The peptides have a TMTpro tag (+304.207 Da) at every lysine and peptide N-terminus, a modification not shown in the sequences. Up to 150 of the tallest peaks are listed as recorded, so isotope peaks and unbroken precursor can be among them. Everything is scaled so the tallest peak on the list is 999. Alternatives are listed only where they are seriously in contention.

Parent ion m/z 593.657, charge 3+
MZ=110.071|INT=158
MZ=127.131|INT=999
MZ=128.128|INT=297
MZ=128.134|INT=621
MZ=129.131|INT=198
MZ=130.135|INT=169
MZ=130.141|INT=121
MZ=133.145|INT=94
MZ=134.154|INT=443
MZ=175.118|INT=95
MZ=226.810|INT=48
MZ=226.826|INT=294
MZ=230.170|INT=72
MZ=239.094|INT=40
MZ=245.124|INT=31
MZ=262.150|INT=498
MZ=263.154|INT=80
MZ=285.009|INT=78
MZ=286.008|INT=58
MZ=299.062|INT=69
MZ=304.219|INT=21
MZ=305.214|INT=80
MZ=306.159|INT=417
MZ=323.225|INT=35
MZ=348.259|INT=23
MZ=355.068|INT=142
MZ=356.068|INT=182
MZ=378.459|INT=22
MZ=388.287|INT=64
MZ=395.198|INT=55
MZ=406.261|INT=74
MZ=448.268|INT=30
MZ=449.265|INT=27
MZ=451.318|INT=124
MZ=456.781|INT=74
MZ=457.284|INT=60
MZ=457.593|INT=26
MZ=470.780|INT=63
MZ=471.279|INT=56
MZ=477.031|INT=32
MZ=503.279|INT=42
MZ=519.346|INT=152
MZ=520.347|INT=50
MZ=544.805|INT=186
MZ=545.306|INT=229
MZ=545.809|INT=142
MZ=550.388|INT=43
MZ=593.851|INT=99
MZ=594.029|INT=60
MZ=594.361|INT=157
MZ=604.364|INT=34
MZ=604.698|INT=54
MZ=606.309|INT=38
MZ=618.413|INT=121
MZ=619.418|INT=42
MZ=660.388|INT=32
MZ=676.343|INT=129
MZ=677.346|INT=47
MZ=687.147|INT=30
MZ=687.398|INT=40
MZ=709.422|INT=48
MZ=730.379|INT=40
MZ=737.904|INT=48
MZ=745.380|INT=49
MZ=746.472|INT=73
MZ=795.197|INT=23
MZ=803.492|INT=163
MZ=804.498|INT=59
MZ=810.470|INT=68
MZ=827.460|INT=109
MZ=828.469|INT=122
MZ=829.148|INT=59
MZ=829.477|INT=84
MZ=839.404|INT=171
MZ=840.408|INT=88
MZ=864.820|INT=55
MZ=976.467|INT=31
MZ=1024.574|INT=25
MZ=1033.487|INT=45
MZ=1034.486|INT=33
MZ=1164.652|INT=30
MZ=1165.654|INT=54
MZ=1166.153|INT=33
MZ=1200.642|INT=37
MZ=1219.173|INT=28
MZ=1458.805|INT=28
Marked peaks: 175.118 (y1), 306.159 (y2), 676.343 (y6), 839.404 (y7), 976.467 (y8), 1033.487 (y9), 406.261 (b1), 519.346 (b2), 618.413 (b3), 746.472 (b4), 803.492 (b5), 470.780 (b6^2), 110.071 (Imm-H), 305.214 (intact tag), 127.131 (tag reporter), 128.128 (tag reporter), 128.134 (tag reporter), 129.131 (tag reporter), 130.135 (tag reporter), 130.141 (tag reporter), 133.145 (tag reporter), 134.154 (tag reporter), 471.279 (b6^2 13C), 520.347 (b2 13C), 619.418 (b3 13C), 677.346 (y6 13C), 804.498 (b5 13C), 840.408 (y7 13C), 1034.486 (y9 13C)
Peptide call: TLVQGHYAALDMR - firm
Modified residues: only the fixed ones; Molecular formula: C72[13C]7H128N20[15N]2O22S; Monoisotopic mass: 1777.9470 Da; Matched intensity: 54%; Bond coverage: 9 of 12; Residues the ladder does not order: A8-D11

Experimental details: Proteolysis was carried out with trypsin. Data were collected on Orbitrap Fusion Lumos.